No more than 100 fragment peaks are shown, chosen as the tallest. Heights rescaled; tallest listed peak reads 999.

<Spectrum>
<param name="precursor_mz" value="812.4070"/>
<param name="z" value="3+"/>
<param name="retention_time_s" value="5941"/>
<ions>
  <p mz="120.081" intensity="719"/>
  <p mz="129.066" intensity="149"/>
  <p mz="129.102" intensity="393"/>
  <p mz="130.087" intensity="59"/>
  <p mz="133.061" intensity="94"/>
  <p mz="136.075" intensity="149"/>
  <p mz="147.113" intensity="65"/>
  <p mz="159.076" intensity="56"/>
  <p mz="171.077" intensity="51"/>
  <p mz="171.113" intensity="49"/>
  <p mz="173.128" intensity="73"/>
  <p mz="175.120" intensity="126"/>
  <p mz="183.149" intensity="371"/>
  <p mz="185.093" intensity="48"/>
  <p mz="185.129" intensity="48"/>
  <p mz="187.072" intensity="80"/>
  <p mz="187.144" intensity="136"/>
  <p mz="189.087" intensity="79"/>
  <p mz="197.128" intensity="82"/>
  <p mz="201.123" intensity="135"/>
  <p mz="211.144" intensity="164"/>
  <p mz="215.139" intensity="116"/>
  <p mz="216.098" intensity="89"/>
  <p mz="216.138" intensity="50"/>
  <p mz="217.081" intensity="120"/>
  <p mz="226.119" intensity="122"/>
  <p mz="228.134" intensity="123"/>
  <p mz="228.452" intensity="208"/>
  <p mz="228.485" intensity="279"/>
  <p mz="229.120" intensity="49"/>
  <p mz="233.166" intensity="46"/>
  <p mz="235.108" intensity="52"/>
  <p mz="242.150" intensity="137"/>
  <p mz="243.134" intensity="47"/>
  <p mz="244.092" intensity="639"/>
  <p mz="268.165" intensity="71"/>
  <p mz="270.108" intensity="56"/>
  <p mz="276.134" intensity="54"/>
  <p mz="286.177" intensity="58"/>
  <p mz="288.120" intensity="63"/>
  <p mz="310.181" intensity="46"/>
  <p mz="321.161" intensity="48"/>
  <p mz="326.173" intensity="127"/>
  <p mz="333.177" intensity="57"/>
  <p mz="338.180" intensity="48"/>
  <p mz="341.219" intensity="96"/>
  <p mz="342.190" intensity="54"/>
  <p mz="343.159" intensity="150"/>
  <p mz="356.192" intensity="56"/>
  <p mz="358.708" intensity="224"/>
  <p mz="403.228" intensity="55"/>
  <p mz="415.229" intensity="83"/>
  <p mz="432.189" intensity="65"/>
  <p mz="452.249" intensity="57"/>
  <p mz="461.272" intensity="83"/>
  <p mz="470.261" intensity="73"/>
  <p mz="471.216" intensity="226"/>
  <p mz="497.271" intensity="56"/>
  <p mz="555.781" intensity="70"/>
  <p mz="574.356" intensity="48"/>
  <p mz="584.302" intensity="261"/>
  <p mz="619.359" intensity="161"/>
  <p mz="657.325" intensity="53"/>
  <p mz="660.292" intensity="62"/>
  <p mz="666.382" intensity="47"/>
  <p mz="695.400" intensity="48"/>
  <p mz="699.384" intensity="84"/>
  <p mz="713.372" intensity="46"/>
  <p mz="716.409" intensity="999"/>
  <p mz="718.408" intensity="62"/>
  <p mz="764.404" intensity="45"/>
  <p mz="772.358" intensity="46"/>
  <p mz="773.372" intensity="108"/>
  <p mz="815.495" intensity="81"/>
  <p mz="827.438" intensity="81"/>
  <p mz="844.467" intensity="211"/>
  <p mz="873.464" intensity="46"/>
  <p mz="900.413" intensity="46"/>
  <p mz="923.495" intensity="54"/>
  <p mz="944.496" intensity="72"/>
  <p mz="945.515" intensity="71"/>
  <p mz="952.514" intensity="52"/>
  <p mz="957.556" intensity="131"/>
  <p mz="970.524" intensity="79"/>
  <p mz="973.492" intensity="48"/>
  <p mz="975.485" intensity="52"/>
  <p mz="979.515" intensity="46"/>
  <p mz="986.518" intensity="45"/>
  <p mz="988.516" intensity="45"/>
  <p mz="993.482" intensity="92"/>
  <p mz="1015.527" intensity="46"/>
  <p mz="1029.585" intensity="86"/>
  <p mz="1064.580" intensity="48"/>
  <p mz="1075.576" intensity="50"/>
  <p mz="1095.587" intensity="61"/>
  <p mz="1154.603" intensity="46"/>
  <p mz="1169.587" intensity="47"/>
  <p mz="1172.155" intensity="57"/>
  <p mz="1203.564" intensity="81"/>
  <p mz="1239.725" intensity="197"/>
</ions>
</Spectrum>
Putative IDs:
* LSCQPMLSLDDFQLQPPVTFR, 99%
Modified residues: none
Elemental formula: C109H171N27O32S2
Mass error: -1.4 ppm
Explained intensity: 30%
Bond coverage: 10 of 20
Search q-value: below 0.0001
Protein's organism: Homo sapiens
Precursor neutral mass: 2434.199 Da
Order taken from the database: L1-S2, C3-Q4, P5-M6, S8-L9, D10-Q13, P17-F20
Peaks accounted for: [(120.081, "immonium F"), (173.128, "a2"), (175.120, "y1"), (201.123, "b2"), (276.134, "a3"), (310.181, "y5++"), (358.708, "y6++"), (432.189, "b4"), (619.359, "y5"), (657.325, "int PMLSLD"), (660.292, "b6"), (699.384, "y6-NH3"), (716.409, "y6"), (773.372, "b7"), (827.438, "y7-NH3"), (844.467, "y7"), (957.556, "y8"), (973.492, "b9")]

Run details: The material is from Homo sapiens. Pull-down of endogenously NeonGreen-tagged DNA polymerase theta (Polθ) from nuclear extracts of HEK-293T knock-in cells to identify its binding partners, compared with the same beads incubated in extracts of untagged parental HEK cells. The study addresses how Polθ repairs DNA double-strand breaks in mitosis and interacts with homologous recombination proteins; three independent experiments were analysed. Protease: trypsin. Run on Orbitrap Exploris 480, fragmented with HCD.